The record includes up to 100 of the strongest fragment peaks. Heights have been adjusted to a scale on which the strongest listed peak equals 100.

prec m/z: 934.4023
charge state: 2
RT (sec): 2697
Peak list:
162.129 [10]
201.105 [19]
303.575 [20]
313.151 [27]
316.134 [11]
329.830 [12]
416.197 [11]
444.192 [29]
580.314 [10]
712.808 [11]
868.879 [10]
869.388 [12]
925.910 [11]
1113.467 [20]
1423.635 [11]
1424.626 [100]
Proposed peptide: MPSQPDVSSDEDIQ[+0.9840]YR
Posterior probability: 85%
Next best: nothing close
PTMs: deamidation on Q14 | Monoisotopic mass: 1866.7942 Da | Intensity explained: 80% | Observed mass: 1866.790 Da
What each peak is:
y12	1424.626
b4	444.192
internal-PSQ	313.151
y9	1113.467
a2	201.105
y15^2+ 13C	869.388
a4	416.197
b3	316.134
y12^2+	712.808
y15^2+	868.879
y4	580.314

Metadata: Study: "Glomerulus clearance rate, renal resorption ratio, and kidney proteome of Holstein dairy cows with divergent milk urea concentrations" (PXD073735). The sample under study is from Bos taurus. Experimental condition: strain: German Holstein; material: kidney cortex and medulla; medium: total mixed ration, 15% crude protein. The proteins underwent trypsin digestion. Measured on Q Exactive HF.